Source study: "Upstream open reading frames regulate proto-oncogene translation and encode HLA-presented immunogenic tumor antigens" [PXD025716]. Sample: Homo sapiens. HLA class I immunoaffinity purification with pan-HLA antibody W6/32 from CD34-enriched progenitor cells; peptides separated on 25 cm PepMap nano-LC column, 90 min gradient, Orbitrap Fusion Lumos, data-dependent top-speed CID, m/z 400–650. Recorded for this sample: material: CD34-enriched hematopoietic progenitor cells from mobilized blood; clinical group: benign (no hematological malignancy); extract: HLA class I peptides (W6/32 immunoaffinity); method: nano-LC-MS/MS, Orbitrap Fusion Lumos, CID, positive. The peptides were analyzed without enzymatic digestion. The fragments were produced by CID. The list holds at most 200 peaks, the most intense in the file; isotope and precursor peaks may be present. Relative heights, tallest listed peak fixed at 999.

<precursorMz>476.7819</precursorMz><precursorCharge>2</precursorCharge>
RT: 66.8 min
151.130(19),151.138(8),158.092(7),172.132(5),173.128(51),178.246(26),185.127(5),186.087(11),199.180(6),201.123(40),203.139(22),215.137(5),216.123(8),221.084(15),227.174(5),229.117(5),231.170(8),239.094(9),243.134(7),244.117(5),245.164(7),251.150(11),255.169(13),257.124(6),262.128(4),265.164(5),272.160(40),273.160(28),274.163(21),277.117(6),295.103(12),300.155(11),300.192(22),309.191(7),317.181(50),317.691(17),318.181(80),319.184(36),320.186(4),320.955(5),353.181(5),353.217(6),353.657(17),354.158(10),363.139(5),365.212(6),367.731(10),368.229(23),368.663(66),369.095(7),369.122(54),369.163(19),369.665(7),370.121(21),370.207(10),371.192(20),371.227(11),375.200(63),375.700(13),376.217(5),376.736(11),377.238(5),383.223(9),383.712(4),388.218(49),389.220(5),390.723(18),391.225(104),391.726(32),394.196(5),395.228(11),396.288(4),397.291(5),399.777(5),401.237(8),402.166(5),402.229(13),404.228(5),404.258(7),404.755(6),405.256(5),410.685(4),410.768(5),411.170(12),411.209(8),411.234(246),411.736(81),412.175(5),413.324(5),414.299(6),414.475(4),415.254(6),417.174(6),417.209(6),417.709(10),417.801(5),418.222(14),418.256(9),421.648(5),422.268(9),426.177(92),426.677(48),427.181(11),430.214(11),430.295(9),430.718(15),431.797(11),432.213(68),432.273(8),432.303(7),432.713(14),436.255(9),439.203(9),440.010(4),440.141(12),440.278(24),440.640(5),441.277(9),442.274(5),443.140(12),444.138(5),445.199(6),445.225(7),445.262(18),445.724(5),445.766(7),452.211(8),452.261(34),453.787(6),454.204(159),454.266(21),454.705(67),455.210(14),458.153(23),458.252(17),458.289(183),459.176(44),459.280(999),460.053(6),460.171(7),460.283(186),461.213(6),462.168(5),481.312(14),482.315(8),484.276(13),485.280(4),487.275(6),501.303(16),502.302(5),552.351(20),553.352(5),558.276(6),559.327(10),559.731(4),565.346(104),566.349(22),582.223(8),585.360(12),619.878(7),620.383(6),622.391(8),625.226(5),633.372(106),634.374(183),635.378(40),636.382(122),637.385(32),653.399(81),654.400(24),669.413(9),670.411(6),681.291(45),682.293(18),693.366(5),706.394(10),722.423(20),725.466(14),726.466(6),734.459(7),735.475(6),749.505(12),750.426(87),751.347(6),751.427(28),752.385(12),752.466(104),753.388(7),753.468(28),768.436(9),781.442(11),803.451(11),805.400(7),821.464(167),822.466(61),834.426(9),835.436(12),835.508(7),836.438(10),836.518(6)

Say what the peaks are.
b8++: 411.23
b8: 821.46
b6: 636.38
b5: 565.35
b7: 750.43
b8++ iso1: 411.74
b8 iso1: 822.47
y3: 317.18
y4: 388.22
b4: 452.26
b6 iso1: 637.39
b7 iso1: 751.43
b5 iso1: 566.35
y2: 203.14
y4-NH3: 371.19
y5: 501.30
y5-NH3: 484.28
b8-H2O++: 402.23
y3-NH3: 300.16
b8-H2O: 803.45
y4-H2O: 370.21
ANA internal: 257.12
y5 iso1: 502.30
y4 iso1: 389.22
y2-H2O: 185.13
y5-NH3 iso1: 485.28

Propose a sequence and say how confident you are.
(-17.03)-QRALLANAL
ID confidence: firm

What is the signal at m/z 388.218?
The peak at m/z 388.218 is y4: the last 4 residues (ANAL), charge 1+.